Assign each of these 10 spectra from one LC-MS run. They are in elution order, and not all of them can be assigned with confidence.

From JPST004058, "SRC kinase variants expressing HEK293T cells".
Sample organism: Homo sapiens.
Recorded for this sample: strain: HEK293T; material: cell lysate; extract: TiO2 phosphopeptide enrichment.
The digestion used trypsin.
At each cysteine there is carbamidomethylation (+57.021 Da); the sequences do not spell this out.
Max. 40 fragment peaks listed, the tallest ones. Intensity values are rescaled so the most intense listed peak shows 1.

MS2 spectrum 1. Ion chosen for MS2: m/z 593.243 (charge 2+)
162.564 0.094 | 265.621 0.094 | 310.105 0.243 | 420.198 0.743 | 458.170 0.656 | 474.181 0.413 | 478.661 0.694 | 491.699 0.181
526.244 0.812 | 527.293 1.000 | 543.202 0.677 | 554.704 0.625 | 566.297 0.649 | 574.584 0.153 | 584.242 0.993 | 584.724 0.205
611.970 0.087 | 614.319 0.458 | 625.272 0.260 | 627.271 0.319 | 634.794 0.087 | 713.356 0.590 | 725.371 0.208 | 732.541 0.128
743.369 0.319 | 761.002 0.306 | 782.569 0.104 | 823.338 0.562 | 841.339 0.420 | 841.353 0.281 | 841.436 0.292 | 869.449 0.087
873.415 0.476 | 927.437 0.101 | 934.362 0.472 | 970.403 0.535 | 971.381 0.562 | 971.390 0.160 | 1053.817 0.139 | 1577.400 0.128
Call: NTEESSS(+79.97)PVR 0.70; alternatively NTEESS(+79.97)SPVR 0.20
Fragment assignments for the leading candidate:
m/z 474.181: b4
m/z 527.293: y5-H3PO4
m/z 543.202: b5-H2O
m/z 584.242: precursor-H2O++
m/z 584.724: precursor-NH3++
m/z 614.319: y6-H3PO4
m/z 625.272: y5
m/z 743.369: y7-H3PO4
m/z 823.338: y7-H2O
m/z 841.339: y7
m/z 970.403: y8

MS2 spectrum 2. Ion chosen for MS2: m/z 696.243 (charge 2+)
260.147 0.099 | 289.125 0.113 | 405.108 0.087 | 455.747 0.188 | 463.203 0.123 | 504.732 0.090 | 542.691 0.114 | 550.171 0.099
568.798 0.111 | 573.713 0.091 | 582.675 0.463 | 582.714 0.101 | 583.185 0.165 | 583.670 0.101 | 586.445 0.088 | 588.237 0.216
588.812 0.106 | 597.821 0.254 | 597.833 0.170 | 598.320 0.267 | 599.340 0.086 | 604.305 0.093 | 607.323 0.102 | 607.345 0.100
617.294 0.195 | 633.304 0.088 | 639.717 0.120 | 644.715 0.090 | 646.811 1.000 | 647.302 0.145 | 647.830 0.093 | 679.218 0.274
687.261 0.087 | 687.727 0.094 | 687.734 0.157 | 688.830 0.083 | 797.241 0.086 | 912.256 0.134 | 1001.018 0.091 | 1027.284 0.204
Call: NLHDDSCY(+79.97)CK 0.99
Fragment assignments:
m/z 550.171: y3
m/z 582.675: y8++
m/z 687.727: precursor-NH3++
m/z 912.256: y6
m/z 1027.284: y7

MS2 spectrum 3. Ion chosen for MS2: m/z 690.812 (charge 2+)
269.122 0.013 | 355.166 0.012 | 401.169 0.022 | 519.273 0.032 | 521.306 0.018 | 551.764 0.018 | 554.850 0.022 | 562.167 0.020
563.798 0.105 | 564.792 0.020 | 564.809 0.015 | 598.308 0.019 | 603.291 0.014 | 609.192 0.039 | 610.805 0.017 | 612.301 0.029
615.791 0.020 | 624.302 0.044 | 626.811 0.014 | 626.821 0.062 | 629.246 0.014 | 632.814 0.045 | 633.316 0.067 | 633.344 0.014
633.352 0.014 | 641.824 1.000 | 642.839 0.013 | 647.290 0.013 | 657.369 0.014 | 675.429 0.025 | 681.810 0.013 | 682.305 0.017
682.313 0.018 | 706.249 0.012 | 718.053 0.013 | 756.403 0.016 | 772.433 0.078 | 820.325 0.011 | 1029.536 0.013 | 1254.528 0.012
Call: SS(+79.97)PEQPRPSTSK 0.98
Fragment assignments:
m/z 519.273: y5
m/z 563.798: y10++
m/z 598.308: y11-H3PO4++
m/z 609.192: b5
m/z 641.824: precursor-H3PO4++
m/z 647.290: y11++
m/z 657.369: y6-H2O
m/z 681.810: precursor-H2O++
m/z 682.305: precursor-NH3++
m/z 682.313: precursor-H2O++ isotope
m/z 706.249: b6
m/z 772.433: y7
m/z 1029.536: y9

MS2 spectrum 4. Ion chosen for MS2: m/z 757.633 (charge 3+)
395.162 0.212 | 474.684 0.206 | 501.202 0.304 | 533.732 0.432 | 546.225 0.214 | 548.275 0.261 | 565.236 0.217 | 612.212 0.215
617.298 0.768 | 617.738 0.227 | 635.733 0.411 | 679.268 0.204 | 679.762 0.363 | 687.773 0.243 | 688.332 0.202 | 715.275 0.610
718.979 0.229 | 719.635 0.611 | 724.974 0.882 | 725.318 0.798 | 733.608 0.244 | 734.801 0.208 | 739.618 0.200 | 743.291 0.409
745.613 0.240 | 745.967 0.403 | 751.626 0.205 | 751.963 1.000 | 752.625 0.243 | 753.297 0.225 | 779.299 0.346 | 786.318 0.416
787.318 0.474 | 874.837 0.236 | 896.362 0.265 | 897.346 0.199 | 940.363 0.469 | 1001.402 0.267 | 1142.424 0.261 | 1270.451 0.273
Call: HLDGEEDGSSDQSQAS(+79.97)GTTGGR 0.45; alternatively HLDGEEDGSSDQSQASGT(+79.97)TGGR 0.30; alternatively HLDGEEDGSSDQSQASGTT(+79.97)GGR 0.15
Fragment assignments for the leading candidate:
m/z 501.202: y10++
m/z 548.275: y6
m/z 565.236: y11++
m/z 617.298: y7-H3PO4
m/z 679.268: b13++
m/z 688.332: y8-H3PO4
m/z 715.275: y7
m/z 724.974: precursor-H3PO4+++
m/z 743.291: b14++
m/z 751.626: precursor-H2O+++
m/z 751.963: precursor-NH3+++
m/z 786.318: y8
m/z 896.362: y9-H2O
m/z 897.346: y9-NH3
m/z 940.363: b9
m/z 1001.402: y10
m/z 1142.424: b11

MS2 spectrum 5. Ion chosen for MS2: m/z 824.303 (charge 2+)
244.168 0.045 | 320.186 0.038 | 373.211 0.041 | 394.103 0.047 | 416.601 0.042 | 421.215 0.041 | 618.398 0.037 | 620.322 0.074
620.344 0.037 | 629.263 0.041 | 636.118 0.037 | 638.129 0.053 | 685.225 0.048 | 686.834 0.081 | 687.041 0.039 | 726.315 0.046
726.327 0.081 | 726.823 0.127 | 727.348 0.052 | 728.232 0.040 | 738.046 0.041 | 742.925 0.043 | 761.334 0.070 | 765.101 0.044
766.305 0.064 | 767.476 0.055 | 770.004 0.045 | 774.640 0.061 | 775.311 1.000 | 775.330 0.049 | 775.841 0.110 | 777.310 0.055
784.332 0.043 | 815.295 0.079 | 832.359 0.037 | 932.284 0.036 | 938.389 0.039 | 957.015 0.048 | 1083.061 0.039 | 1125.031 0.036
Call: RY(+79.97)SGS(+79.97)DSDSISEGK 0.25; alternatively RY(+79.97)S(+79.97)GSDSDSISEGK 0.10; alternatively RY(+79.97)SGSDS(+79.97)DSISEGK 0.10; alternatively RYS(+79.97)GS(+79.97)DSDSISEGK 0.10; alternatively something else 0.45
Fragment assignments for the leading candidate:
m/z 620.322: y6
m/z 728.232: b6-H3PO4
m/z 775.311: precursor-H3PO4++
m/z 815.295: precursor-H2O++

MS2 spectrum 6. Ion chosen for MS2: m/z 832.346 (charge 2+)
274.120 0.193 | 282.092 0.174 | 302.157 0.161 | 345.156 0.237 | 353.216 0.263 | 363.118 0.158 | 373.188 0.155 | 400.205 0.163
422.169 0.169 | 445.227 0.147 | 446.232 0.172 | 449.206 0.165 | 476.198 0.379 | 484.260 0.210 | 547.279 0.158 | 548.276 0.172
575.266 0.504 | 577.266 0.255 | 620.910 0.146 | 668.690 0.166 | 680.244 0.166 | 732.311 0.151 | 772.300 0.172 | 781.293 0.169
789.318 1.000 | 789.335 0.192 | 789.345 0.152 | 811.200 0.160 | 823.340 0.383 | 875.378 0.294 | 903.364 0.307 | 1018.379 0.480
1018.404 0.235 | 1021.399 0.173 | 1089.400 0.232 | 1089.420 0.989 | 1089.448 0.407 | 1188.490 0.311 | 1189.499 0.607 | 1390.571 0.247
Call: LCAMVADNPSY(+79.97)NTK 0.99
Fragment assignments:
m/z 274.120: b2
m/z 345.156: b3
m/z 363.118: int. CAM
m/z 373.188: int. AMVA
m/z 476.198: b4
m/z 575.266: b5
m/z 772.300: y6-NH3
m/z 789.318: y6
m/z 823.340: precursor-H2O++
m/z 875.378: b8
m/z 903.364: y7
m/z 1018.379: y8
m/z 1089.420: y9
m/z 1188.490: y10
m/z 1390.571: y12

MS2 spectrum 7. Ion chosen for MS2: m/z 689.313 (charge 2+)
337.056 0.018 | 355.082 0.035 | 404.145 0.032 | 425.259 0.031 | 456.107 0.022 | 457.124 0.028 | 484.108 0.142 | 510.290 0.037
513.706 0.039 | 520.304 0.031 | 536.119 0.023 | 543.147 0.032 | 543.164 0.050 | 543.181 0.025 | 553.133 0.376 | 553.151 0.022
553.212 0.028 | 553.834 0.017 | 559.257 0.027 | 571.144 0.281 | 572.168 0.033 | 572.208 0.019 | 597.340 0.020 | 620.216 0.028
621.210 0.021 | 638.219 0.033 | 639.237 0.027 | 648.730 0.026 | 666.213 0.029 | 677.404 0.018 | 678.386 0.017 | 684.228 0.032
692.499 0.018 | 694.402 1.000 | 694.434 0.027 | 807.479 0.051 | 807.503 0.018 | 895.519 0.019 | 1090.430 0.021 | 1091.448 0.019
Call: (-17.03)-QY(+79.97)ESLPATHIR 0.99
Fragment assignments:
m/z 337.056: b2-H2O
m/z 425.259: y3
m/z 484.108: b3
m/z 543.147: a4
m/z 553.133: b4-H2O
m/z 571.144: b4
m/z 597.340: y5
m/z 666.213: b5-H2O
m/z 684.228: b5
m/z 694.402: y6
m/z 807.479: y7
m/z 1090.430: b9

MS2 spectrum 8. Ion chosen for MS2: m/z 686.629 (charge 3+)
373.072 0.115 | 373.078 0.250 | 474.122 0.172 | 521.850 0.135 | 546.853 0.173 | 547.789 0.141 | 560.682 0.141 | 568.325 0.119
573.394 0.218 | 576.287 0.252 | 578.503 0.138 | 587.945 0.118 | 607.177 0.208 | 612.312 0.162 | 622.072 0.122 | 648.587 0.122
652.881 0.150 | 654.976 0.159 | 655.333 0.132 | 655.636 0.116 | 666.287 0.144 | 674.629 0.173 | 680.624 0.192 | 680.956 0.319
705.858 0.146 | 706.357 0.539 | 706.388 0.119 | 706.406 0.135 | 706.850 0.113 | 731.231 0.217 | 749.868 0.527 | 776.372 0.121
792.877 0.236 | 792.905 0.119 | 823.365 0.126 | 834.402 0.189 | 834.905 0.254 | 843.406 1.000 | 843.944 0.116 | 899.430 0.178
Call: Y(+79.97)ETSSTSAGDRYDSLLGR 0.90
Fragment assignments:
m/z 373.078: b2
m/z 474.122: b3
m/z 547.789: y9++
m/z 576.287: y10++
m/z 655.333: y12++
m/z 680.624: precursor-H2O+++
m/z 680.956: precursor-NH3+++
m/z 705.858: y13++
m/z 731.231: b6-H2O
m/z 792.877: y15++
m/z 834.402: y16-H2O++
m/z 834.905: y16-NH3++
m/z 843.406: y16++
m/z 899.430: y17-NH3++

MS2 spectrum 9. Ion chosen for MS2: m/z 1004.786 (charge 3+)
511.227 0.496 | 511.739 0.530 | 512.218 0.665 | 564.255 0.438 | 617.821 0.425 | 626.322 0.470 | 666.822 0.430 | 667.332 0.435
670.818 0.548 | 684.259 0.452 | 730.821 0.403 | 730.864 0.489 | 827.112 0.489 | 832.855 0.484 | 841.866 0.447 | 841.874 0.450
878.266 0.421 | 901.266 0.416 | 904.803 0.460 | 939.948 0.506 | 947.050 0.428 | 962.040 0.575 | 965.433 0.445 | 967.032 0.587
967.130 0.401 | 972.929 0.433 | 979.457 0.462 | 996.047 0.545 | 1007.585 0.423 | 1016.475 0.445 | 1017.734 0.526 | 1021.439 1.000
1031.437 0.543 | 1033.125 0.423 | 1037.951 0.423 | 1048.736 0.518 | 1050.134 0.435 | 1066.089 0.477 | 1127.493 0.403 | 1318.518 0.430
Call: HGGSPQPLATT(+79.97)PLSQEPVNPPSEAS(+79.97)PTR 0.20; alternatively HGGS(+79.97)PQPLATTPLSQEPVNPPSEAS(+79.97)PTR 0.15; alternatively HGGSPQPLAT(+79.97)TPLSQEPVNPPSEAS(+79.97)PTR 0.15; alternatively something else 0.50
Fragment assignments for the leading candidate:
m/z 511.227: y9++
m/z 564.255: b6
m/z 730.821: y13++
m/z 1021.439: y9
m/z 1127.493: b11

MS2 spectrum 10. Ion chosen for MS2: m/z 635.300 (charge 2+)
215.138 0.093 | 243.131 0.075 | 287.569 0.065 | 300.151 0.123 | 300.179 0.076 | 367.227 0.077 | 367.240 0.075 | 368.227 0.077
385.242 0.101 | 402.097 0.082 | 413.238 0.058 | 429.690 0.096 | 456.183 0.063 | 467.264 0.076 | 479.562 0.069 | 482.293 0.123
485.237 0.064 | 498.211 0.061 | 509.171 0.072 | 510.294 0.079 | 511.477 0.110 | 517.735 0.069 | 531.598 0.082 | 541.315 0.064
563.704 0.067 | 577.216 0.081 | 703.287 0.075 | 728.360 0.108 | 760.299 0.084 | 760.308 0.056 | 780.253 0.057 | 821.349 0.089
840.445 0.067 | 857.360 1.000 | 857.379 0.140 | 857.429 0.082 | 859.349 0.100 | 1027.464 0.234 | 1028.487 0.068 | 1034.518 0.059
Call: LEGLPPSWY(+79.97)K 0.85; alternatively something else 0.15
Fragment assignments:
m/z 215.138: a2
m/z 243.131: b2
m/z 300.151: b3
m/z 385.242: a4
m/z 413.238: b4
m/z 510.294: b5
m/z 760.308: y5
m/z 857.360: y6
m/z 1027.464: y8